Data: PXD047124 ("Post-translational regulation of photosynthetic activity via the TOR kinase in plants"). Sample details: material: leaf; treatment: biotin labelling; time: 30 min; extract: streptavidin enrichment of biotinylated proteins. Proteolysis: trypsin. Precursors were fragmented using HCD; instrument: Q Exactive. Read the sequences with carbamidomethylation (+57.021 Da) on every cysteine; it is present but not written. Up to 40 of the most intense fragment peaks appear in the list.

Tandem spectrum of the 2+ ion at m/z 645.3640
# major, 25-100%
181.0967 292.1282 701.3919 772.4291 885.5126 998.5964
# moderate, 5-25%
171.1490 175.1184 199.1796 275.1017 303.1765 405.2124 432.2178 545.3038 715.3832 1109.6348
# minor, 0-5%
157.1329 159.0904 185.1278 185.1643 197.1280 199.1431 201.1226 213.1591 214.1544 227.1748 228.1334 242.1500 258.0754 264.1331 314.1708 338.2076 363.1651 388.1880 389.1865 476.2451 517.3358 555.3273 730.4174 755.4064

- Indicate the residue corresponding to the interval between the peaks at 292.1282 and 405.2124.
  They sit 113.0842 apart, and that matches leucine or isoleucine (L/I) (residue mass 113.0841).

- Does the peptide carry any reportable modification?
  No.

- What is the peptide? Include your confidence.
  * YQILAGVIEQR, 0.99

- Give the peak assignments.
  * 157.13 = int LA-CO
* 175.12 = y1
* 185.13 = int LA
* 185.16 = int VI-CO
* 199.18 = int IL-CO
* 213.16 = int VI
* 214.15 = int QI-CO
* 227.17 = int IL
* 228.13 = int AGV
* 242.15 = int QI
* 264.13 = a2
* 275.10 = b2-NH3
* 292.13 = b2
* 303.18 = y2
* 388.19 = b3-NH3
* 405.21 = b3
* 432.22 = y3
* 545.30 = y4
* 701.39 = y6
* 755.41 = y7-NH3
* 772.43 = y7
* 885.51 = y8
* 998.60 = y9
* 1109.63 = y10-NH3

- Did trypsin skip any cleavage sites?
  None present.

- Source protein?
  Uncharacterized protein LOC104235854 (LOC104235854, A0A1U7XAV1, Nicotiana sylvestris), residues 317 to 327 (not unique: other genes encoding it, 1).

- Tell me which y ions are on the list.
  y1, y2, y3, y4, y6, y7, y8 and y9.

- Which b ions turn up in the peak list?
  b2 and b3.